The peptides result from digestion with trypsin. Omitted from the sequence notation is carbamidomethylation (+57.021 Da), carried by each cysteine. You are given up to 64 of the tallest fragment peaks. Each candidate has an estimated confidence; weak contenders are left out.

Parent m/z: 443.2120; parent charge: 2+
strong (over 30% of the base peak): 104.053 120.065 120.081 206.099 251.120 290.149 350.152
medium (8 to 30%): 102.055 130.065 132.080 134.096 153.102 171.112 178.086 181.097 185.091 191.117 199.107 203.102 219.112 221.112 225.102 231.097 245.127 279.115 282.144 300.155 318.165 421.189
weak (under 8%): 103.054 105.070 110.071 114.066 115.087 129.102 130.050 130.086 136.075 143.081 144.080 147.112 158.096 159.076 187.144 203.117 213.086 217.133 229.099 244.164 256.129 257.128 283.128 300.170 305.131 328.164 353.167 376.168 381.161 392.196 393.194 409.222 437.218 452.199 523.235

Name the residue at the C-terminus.
Residue: threonine (T).

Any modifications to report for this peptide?
No modification to report.

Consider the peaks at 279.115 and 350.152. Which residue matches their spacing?
Measured gap 71.037 versus residue mass 71.037: a match to alanine (A).

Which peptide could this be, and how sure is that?
MFAAFPTT, very high, 99%

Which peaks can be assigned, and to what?
immonium F at 120.081; a2 at 251.120; immonium M at 104.053; y1 at 120.065; b3 at 350.152; int. FAA at 290.149; b2 at 279.115; int. FA at 219.112; y3-H2O at 300.155; int. PT at 199.107; y1-H2O at 102.055; int. PT-CO at 171.112; y2-H2O at 203.102; int. FP at 245.127; int. FA-CO at 191.117; y3 at 318.165; b4 at 421.189; y2 at 221.112; int. PT-H2O at 181.097; int. FP-CO at 217.133; a4 at 393.194; int. AA-CO at 115.087; int. AA at 143.081; int. FAAF at 437.218

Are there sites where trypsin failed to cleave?
Count: 0.

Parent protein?
Hemoglobin subunit alpha-1/2 (Hba1, P01946), residues 33 to 40 (shared; other genes: 5).